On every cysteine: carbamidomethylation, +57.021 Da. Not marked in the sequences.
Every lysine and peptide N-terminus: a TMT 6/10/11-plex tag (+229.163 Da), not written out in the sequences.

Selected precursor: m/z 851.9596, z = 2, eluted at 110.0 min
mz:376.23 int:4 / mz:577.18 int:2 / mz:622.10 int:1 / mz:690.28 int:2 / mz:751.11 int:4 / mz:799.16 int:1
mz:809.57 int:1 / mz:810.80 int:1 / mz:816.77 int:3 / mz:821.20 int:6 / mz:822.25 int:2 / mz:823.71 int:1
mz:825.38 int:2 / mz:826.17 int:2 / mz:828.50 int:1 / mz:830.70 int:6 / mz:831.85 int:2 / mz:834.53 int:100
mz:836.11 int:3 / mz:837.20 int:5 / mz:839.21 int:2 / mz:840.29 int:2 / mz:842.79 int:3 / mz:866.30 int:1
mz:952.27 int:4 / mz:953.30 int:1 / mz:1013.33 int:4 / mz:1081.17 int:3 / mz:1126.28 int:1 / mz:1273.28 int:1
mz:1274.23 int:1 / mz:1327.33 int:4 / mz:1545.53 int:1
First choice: SIFIFDEMDK
Reliability: 0.90
Other contenders: SLFLFDEMDK (0.10)
Leucine and isoleucine cannot be told apart here.
PTMs: only the fixed ones
Chemical formula: C73[13C]8H125N13[15N]2O22S
Theoretical neutral mass: 1701.9053 Da
Intensity explained: 21%
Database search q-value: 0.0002
Order not fixed by the main ion series: S1-F3, M8-D9
Labelled peaks (top candidate): 376.23 -> y1 | 577.18 -> b3 | 622.10 -> y3 | 690.28 -> b4 | 751.11 -> y4 | 837.20 -> b5 | 842.79 -> p-H2O 2+ | 952.27 -> b6 | 953.30 -> b6 M+1 | 1013.33 -> y6 | 1081.17 -> b7 | 1327.33 -> b9

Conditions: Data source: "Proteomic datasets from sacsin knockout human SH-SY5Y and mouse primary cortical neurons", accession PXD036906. The biological source of the sample is Mus musculus. Protein cleavage by trypsin. Fragmentation type: CID. Fragment m/z values are accurate only to about 0.5.